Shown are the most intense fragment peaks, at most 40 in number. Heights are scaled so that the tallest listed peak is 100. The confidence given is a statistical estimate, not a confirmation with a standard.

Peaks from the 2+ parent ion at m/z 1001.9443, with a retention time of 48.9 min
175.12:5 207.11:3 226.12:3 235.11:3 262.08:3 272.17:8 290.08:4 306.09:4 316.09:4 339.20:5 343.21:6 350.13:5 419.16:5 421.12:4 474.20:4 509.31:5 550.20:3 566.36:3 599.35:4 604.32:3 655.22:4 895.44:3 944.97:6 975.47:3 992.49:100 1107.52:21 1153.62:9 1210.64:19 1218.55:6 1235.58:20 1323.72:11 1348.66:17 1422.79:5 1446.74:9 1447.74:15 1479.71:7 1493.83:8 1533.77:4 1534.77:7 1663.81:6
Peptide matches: {"AYDC[Propionamide]MLQDPGSFNFAPR": "90%"}
Elemental formula: C88H127N23O27S2
Share of listed intensity explained: 63%
Cleavages seen: 12 of 16
Protein's organism: Homo sapiens
Stretches of unproven order: A1-Y2, G10-F12, N13-F14
Peaks accounted for: 175.12 -> y1 | 272.17 -> y2 | 343.21 -> y3 | 604.32 -> y5 | 895.44 -> y8 | 992.49 -> y9 | 1107.52 -> y10 | 1235.58 -> y11 | 1348.66 -> y12 | 1479.71 -> y13 | 235.11 -> b2 | 350.13 -> b3 | 655.22 -> b5 | 975.47 -> y9-NH3 | 1218.55 -> y11-NH3 | 207.11 -> a2 | 262.08 -> internal-DC[Propionamide]-CO | 290.08 -> internal-DC[Propionamide] | 306.09 -> internal-C[Propionamide]M | 421.12 -> internal-DC[Propionamide]M

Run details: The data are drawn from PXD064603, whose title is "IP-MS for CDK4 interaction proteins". Species: Homo sapiens. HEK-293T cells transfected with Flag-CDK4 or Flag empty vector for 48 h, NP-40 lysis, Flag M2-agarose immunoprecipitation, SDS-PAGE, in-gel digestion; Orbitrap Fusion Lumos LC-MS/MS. Recorded for this sample: strain: HEK-293T; material: cells; genotype: Flag-CDK4 overexpression; treatment: anti-Flag immunoprecipitation; time: 48 h after transfection; extract: Flag M2-agarose pull-down, SDS-PAGE. The proteins had been digested by trypsin. How were the spectra acquired? On Orbitrap Fusion Lumos, using HCD.